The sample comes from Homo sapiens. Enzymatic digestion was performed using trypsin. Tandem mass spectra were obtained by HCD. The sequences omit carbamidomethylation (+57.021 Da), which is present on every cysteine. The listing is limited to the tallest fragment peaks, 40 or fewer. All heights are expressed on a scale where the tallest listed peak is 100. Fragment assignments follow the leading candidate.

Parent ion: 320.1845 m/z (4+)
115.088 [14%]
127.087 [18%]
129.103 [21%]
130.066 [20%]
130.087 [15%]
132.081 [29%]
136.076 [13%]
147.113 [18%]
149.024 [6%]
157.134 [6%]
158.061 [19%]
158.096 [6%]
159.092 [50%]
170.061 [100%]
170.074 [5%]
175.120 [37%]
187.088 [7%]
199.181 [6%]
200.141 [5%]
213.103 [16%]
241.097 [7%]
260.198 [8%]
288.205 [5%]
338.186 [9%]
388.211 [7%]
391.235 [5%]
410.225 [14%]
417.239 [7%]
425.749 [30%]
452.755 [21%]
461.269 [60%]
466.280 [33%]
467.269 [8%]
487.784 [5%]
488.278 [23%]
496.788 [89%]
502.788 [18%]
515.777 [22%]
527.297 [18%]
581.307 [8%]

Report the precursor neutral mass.
Taking the proton mass 1.00728 off the m/z and then multiplying by 4 gives 1276.709 Da.

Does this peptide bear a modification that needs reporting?
Nope.

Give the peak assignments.
y1 +R 175.120
y2 +Y 338.186
y3 +K 466.280
y4 +D 581.307
y6++ +IR 425.749
y7++ +A 461.269
y8++ +A 496.788
y6-NH3++ 417.239
y7-NH3++ 452.755
y8-H2O++ 487.784
y8-NH3++ 488.278
b4-H2O 410.225
Imm-Y 136.076
Imm-W 159.092

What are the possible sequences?
VWAAIRDKYR
ID confidence: 99%

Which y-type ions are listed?
y1, y2, y3, y4, y6, y7 and y8.